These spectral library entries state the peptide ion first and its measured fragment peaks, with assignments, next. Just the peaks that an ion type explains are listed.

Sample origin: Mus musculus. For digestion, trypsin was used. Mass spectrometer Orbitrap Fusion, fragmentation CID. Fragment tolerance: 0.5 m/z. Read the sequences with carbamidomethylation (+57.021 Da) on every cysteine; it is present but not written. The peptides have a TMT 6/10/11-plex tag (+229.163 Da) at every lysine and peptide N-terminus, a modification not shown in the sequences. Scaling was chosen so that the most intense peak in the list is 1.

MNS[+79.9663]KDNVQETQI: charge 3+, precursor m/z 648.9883
260.3 / 0.07 y2
344.1 / 0.06 y3-NH3
361.1 / 0.10 y3 or b1
473.3 / 0.24 y4-NH3
614.7 / 0.14 b6^2
616.4 / 0.67 prec-H3PO4^3
618.1 / 0.34 y5
619.3 / 0.08 y5 13C
643.2 / 0.14 prec-H2O^3
664.5 / 0.92 b7^2
679.4 / 0.11 b8-H3PO4^2
728.5 / 0.89 b8^2
793.0 / 1.00 y11^2 or b9^2
794.4 / 0.11 b10-H3PO4^2
843.4 / 0.14 b10^2
898.5 / 0.10 b11-H2O^2
907.7 / 0.48 b11^2
Reliability: confident